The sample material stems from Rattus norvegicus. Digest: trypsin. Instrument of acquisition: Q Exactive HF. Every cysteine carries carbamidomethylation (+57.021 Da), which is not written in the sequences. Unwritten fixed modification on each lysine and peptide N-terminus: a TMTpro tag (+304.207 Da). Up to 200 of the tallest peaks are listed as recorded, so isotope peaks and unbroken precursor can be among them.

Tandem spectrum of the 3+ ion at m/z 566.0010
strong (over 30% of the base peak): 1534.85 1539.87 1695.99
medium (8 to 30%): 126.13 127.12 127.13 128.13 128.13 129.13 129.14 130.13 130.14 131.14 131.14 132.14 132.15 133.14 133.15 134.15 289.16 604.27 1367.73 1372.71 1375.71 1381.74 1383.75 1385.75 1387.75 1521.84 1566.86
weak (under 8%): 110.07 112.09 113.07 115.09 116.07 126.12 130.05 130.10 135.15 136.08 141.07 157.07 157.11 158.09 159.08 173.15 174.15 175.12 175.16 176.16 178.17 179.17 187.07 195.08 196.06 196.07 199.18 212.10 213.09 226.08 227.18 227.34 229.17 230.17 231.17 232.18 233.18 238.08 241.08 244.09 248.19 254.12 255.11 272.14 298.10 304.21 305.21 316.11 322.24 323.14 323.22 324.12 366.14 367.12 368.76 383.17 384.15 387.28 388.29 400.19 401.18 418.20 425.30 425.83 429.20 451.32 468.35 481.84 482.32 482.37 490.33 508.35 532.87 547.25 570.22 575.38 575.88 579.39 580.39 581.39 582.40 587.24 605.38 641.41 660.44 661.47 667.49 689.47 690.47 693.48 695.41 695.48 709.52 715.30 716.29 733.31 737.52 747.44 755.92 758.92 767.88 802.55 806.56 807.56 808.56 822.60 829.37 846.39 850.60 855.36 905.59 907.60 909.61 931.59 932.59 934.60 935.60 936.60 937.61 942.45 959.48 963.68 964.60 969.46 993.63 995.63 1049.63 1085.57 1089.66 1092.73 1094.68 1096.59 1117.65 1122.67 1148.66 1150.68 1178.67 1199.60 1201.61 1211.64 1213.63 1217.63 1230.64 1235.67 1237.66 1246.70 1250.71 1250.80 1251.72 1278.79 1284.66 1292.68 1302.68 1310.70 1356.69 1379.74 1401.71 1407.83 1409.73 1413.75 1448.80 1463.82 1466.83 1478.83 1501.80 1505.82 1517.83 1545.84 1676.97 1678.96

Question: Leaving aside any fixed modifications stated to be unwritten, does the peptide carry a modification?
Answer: No modification to report.

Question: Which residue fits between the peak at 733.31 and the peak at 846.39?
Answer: The difference is 113.08, which corresponds to leucine or isoleucine (L/I), residue mass 113.08.

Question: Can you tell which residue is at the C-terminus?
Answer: R, that is, arginine.

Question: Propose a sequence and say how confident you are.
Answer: KLLEGEENR [confident]

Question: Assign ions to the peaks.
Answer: 112.09 [imm R-17], 126.12 [reporter], 126.13 [reporter], 127.12 [reporter], 127.13 [reporter], 128.13 [reporter], 128.13 [reporter], 129.13 [reporter], 129.14 [reporter], 130.13 [reporter], 130.14 [reporter], 131.14 [reporter], 131.14 [reporter], 132.14 [reporter], 132.15 [reporter], 133.14 [reporter], 133.15 [reporter], 134.15 [reporter], 135.15 [reporter], 157.11 [y1-18], 158.09 [y1-17], 175.12 [y1], 272.14 [y2-17], 289.16 [y2], 305.21 [tag ion], 400.19 [y3-18], 401.18 [y3-17], 418.20 [y3], 547.25 [y4], 575.38 [b5^2+], 575.88 [b5^2+ isotope], 587.24 [y5-17], 604.27 [y5], 695.41 [b7-18^2+], 709.52 [a1], 715.30 [y6-18], 716.29 [y6-17], 733.31 [y6], 737.52 [b1], 822.60 [a2], 829.37 [y7-17], 846.39 [y7], 850.60 [b2], 942.45 [y8-17], 959.48 [y8], 963.68 [b3], 1092.73 [b4], 1250.80 [a6], 1278.79 [b6], 1407.83 [b7], 1695.99 [precursor]

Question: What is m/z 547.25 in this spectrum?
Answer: The m/z 547.25 peak is y4, meaning the last 4 residues (EENR), charge 1+.

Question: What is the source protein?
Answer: Glial fibrillary acidic protein (Gfap, P47819), residues 366 to 374.

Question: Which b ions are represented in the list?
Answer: b1, b2, b3, b4, b5, b6 and b7.